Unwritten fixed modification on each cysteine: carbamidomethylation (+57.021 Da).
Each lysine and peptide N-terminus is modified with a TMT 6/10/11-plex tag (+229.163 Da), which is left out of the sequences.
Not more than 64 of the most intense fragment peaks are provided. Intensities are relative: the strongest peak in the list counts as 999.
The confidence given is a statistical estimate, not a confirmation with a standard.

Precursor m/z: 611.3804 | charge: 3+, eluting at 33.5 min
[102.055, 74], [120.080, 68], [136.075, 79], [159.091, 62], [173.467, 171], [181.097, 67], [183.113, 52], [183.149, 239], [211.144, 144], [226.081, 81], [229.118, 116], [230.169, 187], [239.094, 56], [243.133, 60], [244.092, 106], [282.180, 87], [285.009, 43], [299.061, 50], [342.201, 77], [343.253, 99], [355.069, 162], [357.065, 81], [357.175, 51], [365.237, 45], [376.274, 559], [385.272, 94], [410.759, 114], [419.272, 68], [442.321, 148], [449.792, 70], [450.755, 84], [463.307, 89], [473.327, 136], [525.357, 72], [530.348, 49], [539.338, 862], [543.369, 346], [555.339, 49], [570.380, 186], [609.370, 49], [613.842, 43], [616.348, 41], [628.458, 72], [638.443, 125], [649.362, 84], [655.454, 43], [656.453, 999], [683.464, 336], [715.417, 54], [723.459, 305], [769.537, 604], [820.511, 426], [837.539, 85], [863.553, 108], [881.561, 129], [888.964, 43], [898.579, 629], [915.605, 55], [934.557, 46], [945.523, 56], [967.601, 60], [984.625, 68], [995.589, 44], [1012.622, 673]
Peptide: LVTIIQ(deam)NPLAYK (prob. 99%)
Mods: deamidation on Q6 | Molecular formula: C81[13C]8H148N16[15N]2O22 | Monoisotopic mass: 1831.1225 Da | Precursor error: -1.7 ppm | Intensity explained: 69% | Bond coverage: 10 of 11 | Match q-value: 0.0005 | Measured neutral mass: 1831.119 Da | Order not shown by the fragments: L9-A10
Peak identities:
imm(Y): 136.075
int PL-CO: 183.149
int PL: 211.144
tag ion: 230.169
int IQ(deam): 243.133
int Q(deam)N: 244.092
int PLA: 282.180
b1: 343.253
int IQ(deam)N: 357.175
y1: 376.274
y5(2+): 410.759
b2: 442.321
b3-H2O: 525.357
y2: 539.338
b3: 543.369
a4: 628.458
b4-H2O: 638.443
b4: 656.453
y4: 723.459
b5: 769.537
y5: 820.511
b6: 898.579
y6: 934.557
a7: 984.625
b7-NH3: 995.589
b7: 1012.622

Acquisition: The sample was sourced from Thermochaetoides thermophila. Recorded for this sample: strain: CGMCC 3.17990; material: mycelium; medium: CCM medium; time: 3 days growth; temperature: 30, 50 and 55 °C mixed in one TMT set; fraction: 4. The digesting enzyme was trypsin. Precursors were fragmented using HCD; instrument: Q Exactive Plus.